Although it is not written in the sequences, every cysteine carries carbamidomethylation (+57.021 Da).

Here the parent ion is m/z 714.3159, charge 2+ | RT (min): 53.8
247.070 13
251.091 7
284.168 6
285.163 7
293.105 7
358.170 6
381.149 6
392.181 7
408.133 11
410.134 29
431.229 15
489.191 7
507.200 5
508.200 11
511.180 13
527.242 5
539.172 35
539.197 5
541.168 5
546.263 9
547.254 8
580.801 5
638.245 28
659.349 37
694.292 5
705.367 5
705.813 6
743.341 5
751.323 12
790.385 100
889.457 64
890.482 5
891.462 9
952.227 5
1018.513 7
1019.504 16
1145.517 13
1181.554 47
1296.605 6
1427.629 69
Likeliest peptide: MDYEVMLDFHK
ID confidence: 99%
Mods: none | Precursor error: -6.2 ppm | Intensity explained: 74% | Bond coverage: 9 of 10 | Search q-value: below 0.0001 | Neutral mass: 1426.617 Da | Residues whose order the peaks leave open: H10-K11
Ions assigned:
247.070 13 b2
251.091 7 ?
284.168 6 y2
285.163 7 ?
293.105 7 ?
358.170 6 ?
381.149 6 ?
392.181 7 int(YEV)
408.133 11 ?
410.134 29 b3
431.229 15 y3
489.191 7 ?
507.200 5 ?
508.200 11 ?
511.180 13 a4
527.242 5 ?
539.172 35 b4
539.197 5 ?
541.168 5 ?
546.263 9 y4
547.254 8 ?
580.801 5 ?
638.245 28 b5
659.349 37 y5
694.292 5 ?
705.367 5 ?
705.813 6 precursor-17^2
743.341 5 ?
751.323 12 ?
790.385 100 y6
889.457 64 y7
890.482 5 ?
891.462 9 ?
952.227 5 ?
1018.513 7 y8
1019.504 16 ?
1145.517 13 ?
1181.554 47 y9
1296.605 6 y10
1427.629 69 precursor

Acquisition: Enzymatic digestion was performed using trypsin.